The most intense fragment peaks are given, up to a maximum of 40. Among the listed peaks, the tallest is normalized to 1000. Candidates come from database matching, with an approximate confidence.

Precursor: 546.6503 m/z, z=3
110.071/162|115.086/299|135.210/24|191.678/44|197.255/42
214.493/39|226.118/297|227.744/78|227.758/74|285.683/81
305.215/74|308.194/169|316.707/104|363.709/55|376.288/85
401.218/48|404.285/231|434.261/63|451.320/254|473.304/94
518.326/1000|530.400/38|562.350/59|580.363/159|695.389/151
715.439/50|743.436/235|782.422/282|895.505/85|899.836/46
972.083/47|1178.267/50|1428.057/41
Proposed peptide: (+304.21)-VNPQISDEK(+304.21)
Certainty: 99%
PTMs: a TMTpro tag on the N-terminus and a TMTpro tag on K9
Theoretical neutral mass: 1636.9281 Da
Protein match: DNA (cytosine-5)-methyltransferase 1 (DNMT1, P26358)
Location: 307-315
Organism: Homo sapiens
Peak labels:
226.118 → int PQ
305.215 → tag ion
376.288 → a1+
404.285 → b1+
451.320 → y1+
518.326 → b2+
562.350 → y2-H2O+
580.363 → y2+
695.389 → y3+
715.439 → a4+
743.436 → b4+
782.422 → y4+
895.505 → y5+

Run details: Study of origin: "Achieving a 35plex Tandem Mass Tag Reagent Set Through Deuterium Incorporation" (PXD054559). In terms of species, the sample is from Homo sapiens. Conditions of this sample: material: cells. Cleaved with trypsin. For these spectra the fragmentation method was HCD.